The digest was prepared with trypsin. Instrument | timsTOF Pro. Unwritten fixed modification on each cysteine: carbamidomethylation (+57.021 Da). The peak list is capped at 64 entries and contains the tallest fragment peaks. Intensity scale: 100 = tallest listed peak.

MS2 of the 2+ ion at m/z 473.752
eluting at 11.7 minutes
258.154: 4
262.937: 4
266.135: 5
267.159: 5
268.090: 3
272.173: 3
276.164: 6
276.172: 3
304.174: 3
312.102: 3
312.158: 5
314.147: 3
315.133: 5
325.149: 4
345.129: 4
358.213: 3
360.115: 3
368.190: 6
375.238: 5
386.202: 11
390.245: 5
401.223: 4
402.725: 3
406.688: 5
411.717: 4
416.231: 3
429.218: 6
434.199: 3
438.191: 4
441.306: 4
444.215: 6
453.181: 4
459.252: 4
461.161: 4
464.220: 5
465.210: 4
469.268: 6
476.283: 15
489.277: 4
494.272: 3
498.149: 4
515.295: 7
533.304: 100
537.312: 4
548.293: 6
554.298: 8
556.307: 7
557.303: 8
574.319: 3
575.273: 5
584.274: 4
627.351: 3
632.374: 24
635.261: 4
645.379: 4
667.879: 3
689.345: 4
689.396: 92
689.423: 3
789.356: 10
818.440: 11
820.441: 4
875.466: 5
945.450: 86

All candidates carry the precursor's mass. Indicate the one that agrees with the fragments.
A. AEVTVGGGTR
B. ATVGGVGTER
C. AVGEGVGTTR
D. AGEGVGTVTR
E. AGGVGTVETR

D, that is, AGEGVGTVTR. Matching b and y ions: 3 for A, 2 for B, 4 for C, 10 for D and 3 for E.

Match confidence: confident
Matched peaks: 258.154 = y2-H2O | 267.159 = y5^2+ | 276.164 = y2 | 315.133 = b4 | 358.213 = y3-NH3 | 375.238 = y3 | 459.252 = y4-NH3 | 476.283 = y4 | 515.295 = y5-H2O | 533.304 = y5 | 632.374 = y6 | 689.396 = y7 | 818.440 = y8 | 875.466 = y9